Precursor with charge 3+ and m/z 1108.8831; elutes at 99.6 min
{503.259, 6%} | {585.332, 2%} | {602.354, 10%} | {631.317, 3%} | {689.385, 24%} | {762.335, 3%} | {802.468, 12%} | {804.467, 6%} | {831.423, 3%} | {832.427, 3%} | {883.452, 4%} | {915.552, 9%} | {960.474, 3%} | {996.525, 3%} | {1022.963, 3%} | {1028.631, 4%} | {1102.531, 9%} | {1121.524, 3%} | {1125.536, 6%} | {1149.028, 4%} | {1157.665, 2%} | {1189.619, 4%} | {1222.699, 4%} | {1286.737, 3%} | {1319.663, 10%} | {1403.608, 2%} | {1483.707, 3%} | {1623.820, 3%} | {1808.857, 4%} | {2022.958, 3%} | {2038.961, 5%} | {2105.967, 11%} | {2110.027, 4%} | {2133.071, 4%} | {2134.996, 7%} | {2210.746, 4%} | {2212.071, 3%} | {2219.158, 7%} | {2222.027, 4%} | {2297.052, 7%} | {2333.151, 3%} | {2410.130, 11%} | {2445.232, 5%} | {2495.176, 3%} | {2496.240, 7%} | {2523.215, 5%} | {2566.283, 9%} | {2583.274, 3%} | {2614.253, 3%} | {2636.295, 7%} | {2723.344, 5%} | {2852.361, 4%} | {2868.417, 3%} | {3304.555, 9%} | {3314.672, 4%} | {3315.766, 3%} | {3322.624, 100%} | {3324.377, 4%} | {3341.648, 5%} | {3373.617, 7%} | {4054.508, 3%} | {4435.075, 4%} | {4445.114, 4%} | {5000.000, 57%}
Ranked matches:
#1 EFPDKTIFAGNVVTC[+57.0215]EMVEELILSGADIVK (probable)
Error: -11.9 ppm | Intensity explained: 26% | Bonds covered: 10 of 29 | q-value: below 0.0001
Matched peaks: y7 (689.385), y8 (802.468), b21 (2410.130), y6 (602.354), b12 (1319.663), y9 (915.552), b20 (2297.052), b23 (2636.295), b24 (2723.344), b18 (2038.961), b22 (2523.215), b20^2 (1149.028), y10 (1028.631), b16 (1808.857), b8-18 (960.474), b27^2 (1483.707), b7 (831.423)

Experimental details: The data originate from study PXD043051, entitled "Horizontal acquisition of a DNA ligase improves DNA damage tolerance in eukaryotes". The material is from Adineta vaga. Recorded for this sample: material: whole animal soluble protein extract. Protein digestion was performed with trypsin. MS instrument: timsTOF Pro.